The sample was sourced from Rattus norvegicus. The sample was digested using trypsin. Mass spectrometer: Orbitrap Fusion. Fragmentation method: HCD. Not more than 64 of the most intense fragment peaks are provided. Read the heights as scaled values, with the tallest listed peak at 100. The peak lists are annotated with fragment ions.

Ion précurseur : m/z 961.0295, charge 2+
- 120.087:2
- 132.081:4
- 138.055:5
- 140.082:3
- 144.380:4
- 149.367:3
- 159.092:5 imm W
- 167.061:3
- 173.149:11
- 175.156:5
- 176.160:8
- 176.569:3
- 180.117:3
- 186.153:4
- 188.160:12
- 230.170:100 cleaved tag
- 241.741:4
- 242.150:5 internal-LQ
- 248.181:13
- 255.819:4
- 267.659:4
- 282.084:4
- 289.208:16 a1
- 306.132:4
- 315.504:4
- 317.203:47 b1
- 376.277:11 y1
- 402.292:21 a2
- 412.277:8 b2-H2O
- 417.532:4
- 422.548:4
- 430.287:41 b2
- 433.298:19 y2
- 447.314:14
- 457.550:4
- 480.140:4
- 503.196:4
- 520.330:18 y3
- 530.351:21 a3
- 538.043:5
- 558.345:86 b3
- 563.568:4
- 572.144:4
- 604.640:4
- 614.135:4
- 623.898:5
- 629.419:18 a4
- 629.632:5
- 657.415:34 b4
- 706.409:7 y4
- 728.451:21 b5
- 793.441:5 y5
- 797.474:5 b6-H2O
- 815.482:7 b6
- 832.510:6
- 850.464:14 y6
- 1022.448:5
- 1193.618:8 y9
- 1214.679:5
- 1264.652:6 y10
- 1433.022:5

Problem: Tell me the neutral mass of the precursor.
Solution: 1920.044 Da; that is (m/z − 1.00728) times 2.

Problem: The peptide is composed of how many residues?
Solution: Number of residues: 14.

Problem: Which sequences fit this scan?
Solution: (tmt)-SLQVASQQGSWSGK(tmt) (0.99)

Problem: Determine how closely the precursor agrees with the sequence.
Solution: Theoretical m/z 961.0308; mass error -1.4 ppm.

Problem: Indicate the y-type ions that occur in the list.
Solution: y1, y2, y3, y4, y5, y6, y9 and y10.

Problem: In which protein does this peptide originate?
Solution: SKI3 subunit of superkiller complex (Skic3, D3ZL50), residues 1425 to 1438.

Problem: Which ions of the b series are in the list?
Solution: b1, b2, b3, b4, b5 and b6.